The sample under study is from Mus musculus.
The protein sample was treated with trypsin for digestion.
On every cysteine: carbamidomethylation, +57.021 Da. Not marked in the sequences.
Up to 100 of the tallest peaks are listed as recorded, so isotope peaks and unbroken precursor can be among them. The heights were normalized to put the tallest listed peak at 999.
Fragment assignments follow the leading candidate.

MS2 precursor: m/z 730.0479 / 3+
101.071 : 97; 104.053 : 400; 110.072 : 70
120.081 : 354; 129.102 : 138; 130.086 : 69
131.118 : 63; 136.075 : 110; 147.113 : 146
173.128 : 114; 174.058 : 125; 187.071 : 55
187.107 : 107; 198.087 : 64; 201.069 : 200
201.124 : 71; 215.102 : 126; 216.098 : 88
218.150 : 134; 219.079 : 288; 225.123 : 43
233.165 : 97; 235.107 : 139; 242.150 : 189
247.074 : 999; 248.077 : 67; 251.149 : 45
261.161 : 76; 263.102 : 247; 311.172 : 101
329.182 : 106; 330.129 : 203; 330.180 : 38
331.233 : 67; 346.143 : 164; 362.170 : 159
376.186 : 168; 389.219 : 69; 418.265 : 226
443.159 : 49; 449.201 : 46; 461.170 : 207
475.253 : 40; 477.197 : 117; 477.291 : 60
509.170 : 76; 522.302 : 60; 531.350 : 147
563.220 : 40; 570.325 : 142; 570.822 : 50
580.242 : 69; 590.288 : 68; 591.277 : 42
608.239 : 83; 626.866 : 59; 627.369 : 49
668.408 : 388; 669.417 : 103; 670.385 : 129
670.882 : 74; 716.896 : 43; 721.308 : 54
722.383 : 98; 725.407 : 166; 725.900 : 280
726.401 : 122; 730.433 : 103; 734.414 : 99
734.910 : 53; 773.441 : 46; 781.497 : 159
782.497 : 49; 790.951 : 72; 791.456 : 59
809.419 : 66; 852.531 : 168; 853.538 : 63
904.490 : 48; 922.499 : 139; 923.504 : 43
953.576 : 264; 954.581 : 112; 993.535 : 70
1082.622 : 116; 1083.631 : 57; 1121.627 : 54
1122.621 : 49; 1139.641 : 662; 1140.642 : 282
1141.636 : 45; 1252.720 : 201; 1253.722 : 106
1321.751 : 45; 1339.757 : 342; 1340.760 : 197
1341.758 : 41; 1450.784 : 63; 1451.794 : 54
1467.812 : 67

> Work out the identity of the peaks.
147.113: y1+ +K
218.150: y2+ +A
331.233: y3+ +L
418.265: y4+ +S
531.350: y5+ +L
668.408: y6+ +H
781.497: y7+ +I
852.531: y8+ +A
953.576: y9+ +T
477.291: y9++
1082.622: y10+ +E
1139.641: y11+ +G
570.325: y11++
1252.720: y12+ +L
626.866: y12++
1339.757: y13+ +S
670.385: y13++
1467.812: y14+ +Q
734.414: y14++
790.951: y15++ +L
247.074: b2+ +MD
346.143: b3+ +V
461.170: b4+ +D
608.239: b5+ +F
129.102: y1-H2O+
130.086: y1-NH3+
201.124: y2-NH3+
1121.627: y11-H2O+
1321.751: y13-H2O+
1450.784: y14-NH3+
725.407: y14-H2O++
725.900: y14-NH3++
443.159: b4-H2O+
219.079: a2+
580.242: a5+
187.071: int. GE
187.107: int. DV-CO
198.087: int. QS-H2O
215.102: int. DV
216.098: int. QS
233.165: int. FL-CO
235.107: int. DF-CO
242.150: int. LQ
251.149: int. IH
261.161: int. FL
263.102: int. DF
311.172: int. LQS-H2O
329.182: int. LQS
330.129: int. DVD
362.170: int. VDF
376.186: int. DFL
389.219: int. FLQ
475.253: int. VDFL
477.197: int. DVDF
101.071: Imm-Q
104.053: Imm-M
110.072: Imm-H
120.081: Imm-F
248.077: b2+ iso1
570.822: y11++ iso1
627.369: y12++ iso1
669.417: y6+ iso1
670.882: y13++ iso1
726.401: y14-NH3++ iso1
734.910: y14++ iso1
782.497: y7+ iso1
791.456: y15++ iso1
853.538: y8+ iso1
954.581: y9+ iso1
1083.631: y10+ iso1
1122.621: y11-H2O+ iso1
1140.642: y11+ iso1
1141.636: y11+ iso2
1253.722: y12+ iso1
1340.760: y13+ iso1
1341.758: y13+ iso2
1451.794: y14-NH3+ iso1

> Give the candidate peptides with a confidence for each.
MDVDFLQSLGETAIHLSLAK (confident, 99%)

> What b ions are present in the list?
b2, b3, b4 and b5.

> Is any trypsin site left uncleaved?
No missed sites.

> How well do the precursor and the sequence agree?
By calculation the m/z is 730.0488, which means an error of -1.2 ppm.

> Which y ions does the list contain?
y1, y2, y3, y4, y5, y6, y7, y8, y9, y10, y11, y12, y13, y14 and y15.